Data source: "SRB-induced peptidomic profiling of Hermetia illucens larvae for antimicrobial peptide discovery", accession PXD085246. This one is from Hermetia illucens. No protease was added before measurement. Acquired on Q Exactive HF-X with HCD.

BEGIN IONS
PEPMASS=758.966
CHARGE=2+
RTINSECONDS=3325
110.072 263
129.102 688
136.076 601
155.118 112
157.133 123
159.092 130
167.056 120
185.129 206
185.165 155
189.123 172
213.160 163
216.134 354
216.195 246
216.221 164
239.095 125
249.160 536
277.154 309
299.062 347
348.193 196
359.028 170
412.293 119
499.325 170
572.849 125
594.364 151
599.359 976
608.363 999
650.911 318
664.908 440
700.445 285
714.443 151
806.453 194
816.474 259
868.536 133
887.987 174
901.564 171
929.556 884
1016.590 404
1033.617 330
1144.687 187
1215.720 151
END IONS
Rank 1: IYAIRQAISKALVA 99%
Intensity explained: 65% | Cleavages seen: 9 of 13 | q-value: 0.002 | Residues the ladder does not order: I1-Y2, I4-A7
Peak labels: 136.076 is Imm-Y; 157.133 is AI-CO internal; 185.129 is AI internal; 185.165 is LV-CO internal; 189.123 is y2; 213.160 is LV internal; 216.134 is SK internal; 249.160 is a2; 277.154 is b2; 348.193 is b3; 412.293 is KALV internal; 572.849 is b10++; 599.359 is b5-H2O; 608.363 is b11++; 664.908 is b12++; 714.443 is b13++; 816.474 is b7; 901.564 is a8; 929.556 is b8; 1016.590 is b9; 1144.687 is b10; 1215.720 is b11